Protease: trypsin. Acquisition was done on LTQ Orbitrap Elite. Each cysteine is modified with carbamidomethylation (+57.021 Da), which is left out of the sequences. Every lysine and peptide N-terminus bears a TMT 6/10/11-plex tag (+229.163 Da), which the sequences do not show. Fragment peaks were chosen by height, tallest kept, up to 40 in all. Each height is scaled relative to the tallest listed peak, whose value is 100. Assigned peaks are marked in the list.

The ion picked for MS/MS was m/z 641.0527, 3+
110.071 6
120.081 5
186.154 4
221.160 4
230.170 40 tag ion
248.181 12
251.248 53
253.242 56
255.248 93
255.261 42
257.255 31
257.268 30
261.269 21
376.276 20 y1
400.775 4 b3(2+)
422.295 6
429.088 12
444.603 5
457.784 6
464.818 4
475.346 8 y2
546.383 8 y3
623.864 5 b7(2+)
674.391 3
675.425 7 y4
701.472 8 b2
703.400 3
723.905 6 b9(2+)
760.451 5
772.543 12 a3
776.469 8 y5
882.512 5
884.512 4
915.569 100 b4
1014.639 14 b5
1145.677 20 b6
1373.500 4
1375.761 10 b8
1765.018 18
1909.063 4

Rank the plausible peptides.
- KNVDVMTEAVK - firm, 99%